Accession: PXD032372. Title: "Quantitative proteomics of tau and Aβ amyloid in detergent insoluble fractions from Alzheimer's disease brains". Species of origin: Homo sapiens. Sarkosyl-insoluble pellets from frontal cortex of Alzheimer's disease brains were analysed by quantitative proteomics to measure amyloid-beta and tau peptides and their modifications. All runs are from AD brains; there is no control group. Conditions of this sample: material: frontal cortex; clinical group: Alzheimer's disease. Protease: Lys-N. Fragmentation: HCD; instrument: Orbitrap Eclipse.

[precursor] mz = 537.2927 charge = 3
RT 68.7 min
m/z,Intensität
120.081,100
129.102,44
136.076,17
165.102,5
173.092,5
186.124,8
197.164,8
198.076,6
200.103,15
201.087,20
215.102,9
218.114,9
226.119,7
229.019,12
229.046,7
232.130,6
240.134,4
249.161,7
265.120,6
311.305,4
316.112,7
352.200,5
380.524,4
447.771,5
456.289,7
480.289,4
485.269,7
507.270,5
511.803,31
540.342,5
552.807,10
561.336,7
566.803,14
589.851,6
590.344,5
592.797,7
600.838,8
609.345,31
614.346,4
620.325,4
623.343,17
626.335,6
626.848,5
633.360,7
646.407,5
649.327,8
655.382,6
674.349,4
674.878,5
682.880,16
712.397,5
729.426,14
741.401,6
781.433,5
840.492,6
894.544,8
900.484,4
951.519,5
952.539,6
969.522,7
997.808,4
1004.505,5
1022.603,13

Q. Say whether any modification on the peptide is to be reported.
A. Nope.

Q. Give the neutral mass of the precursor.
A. 1608.856 Da = 3 × (m/z − 1.00728).

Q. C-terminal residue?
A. A, that is, alanine.

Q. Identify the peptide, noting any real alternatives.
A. KLGLQDGKEYLFQA
Match confidence: 99%

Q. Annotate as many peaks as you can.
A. imm. F (120.081) | y2-NH3 (201.087) | imm. Y (136.076) | b11²⁺ (623.343) | y2-H2O (200.103) | b10²⁺ (566.803) | y2 (218.114) | b9²⁺ (485.269) | b9 (969.522) | b6 (655.382) | b8 (840.492) | b7 (712.397) | b5 (540.342) | b9-H2O (951.519) | b11-H2O²⁺ (614.346)